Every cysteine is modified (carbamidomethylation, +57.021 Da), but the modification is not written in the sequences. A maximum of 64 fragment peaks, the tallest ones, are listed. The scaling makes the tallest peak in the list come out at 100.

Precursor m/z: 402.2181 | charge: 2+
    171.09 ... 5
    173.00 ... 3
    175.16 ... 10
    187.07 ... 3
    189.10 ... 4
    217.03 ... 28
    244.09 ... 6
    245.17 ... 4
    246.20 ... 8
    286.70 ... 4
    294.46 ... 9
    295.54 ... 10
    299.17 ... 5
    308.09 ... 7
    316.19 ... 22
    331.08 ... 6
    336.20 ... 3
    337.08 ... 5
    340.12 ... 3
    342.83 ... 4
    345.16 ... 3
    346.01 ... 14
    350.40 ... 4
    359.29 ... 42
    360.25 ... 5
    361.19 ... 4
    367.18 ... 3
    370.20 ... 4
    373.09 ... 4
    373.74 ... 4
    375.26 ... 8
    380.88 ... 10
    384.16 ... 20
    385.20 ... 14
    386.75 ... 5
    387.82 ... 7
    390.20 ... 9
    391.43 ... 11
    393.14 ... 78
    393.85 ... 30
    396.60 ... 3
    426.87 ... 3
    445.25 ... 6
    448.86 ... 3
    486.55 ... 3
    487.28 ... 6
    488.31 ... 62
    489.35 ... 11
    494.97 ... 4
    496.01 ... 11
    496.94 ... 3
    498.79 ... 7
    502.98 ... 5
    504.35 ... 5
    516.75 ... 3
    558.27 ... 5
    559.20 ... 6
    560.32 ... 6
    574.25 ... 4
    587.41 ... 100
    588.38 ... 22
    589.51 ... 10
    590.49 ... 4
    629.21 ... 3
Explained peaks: 587.41 y5, 393.14 parent-H2O^2, 488.31 y4, 359.29 y3, 217.03 b2, 588.38 y5+i, 316.19 b3, 489.35 y4+i, 175.16 y1, 294.46 y5^2, 246.20 y2, 445.25 b4, 558.27 b5, 360.25 y3+i, 189.10 a2
Rank 1: TDVEIAR - 0.95
Elemental formula: C33H58N10O13
Monoisotopic mass: 802.4185 Da
Precursor mass error: +3.9 ppm
Explained intensity: 57%
Backbone bonds with an ion: 5 of 6
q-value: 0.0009
From protein: Paraflagellar rod component (Tb08.30K1.530, Q57TU7)
Residues: 242-248

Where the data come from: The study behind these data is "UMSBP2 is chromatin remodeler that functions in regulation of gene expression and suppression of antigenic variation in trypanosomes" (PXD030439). Organism of origin: Trypanosoma brucei. Conditions of this sample: material: cell lysate; treatment: affinity pull-down with TbUMSBP2 bait; extract: high-salt eluate, SDS-PAGE gel band, tryptic digest. Peptides were produced with trypsin as the protease. Fragmentation by CID; spectra measured on LTQ Orbitrap. MS2 resolution: low (0.5 m/z tolerance).